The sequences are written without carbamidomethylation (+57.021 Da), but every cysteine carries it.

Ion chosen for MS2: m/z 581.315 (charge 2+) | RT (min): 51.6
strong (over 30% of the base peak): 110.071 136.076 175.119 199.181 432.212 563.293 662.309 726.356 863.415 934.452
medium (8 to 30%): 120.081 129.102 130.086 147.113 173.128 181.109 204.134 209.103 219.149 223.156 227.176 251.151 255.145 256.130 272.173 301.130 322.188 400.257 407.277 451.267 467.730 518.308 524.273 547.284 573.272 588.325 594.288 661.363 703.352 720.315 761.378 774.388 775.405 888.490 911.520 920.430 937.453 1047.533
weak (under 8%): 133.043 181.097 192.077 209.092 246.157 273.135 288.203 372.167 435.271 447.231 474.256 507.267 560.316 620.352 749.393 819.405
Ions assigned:
175.119: y1 +R
246.157: y2 +A
447.231: y4 +NS
560.316: y5 +L
661.363: y6 +T
775.405: y7 +N
888.490: y8 +L
256.130: b3-H2O
Best match: SSVLNTLNSAR (90%)
Modified residues: none | Elemental formula: C47H84N16O18 | Monoisotopic mass: 1160.6149 Da | Explained intensity: 11% | Bond coverage: 7 of 10 | Organism: Dehalobacter restrictus | Measured neutral mass: 1160.615 Da

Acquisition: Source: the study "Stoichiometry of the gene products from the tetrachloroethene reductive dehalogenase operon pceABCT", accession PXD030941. Source organism: Dehalobacter restrictus. Cell-free extracts and soluble and membrane fractions from cultures grown on H2 with tetrachloroethene were analysed by discovery shotgun proteomics. These runs guided peptide selection for a targeted, heavy-peptide quantification. Protein cleavage by trypsin. Acquisition: HCD on Orbitrap Exploris 480.